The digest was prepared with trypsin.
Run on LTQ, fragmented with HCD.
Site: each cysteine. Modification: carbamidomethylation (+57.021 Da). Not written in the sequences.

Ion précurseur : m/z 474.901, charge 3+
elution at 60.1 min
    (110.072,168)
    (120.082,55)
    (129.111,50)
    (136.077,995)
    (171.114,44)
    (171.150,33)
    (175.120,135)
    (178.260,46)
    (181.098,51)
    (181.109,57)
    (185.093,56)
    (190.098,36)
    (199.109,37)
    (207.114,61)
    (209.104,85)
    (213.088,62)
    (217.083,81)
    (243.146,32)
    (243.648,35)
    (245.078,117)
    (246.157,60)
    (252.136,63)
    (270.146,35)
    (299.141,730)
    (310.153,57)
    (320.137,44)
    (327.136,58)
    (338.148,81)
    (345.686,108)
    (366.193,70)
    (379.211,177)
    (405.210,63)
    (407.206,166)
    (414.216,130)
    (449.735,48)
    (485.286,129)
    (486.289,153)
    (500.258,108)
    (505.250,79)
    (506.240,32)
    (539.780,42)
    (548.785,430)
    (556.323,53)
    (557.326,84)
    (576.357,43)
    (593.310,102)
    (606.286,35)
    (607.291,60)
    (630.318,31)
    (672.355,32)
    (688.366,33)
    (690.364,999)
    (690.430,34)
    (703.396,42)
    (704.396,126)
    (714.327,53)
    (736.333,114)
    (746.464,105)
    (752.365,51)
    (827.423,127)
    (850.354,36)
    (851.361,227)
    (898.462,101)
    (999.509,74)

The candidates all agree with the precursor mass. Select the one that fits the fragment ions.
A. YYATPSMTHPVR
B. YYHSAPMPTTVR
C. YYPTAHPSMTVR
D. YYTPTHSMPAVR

Which one? C, YYPTAHPSMTVR. b and y ions matched: 6 for A, 5 for B, 13 for C and 6 for D.

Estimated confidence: very high, 99%
Fragment ions:
175.120	y1
593.310	y5
690.364	y6
345.686	y6^2+
827.423	y7
414.216	y7^2+
898.462	y8
449.735	y8^2+
999.509	y9
500.258	y9^2+
548.785	y10^2+
366.193	y10^3+
630.318	y11^2+
327.136	b2
672.355	y6-H2O
405.210	y7-H2O^2+
539.780	y10-H2O^2+
299.141	a2
171.114	PT-CO internal
181.098	PT-H2O internal
181.109	AH-CO internal
185.093	PS internal
199.109	PT internal
209.104	AH internal
252.136	PTA-H2O internal
270.146	PTA internal
310.153	TAH internal
407.206	PTAH internal
110.072	immonium H
136.077	immonium Y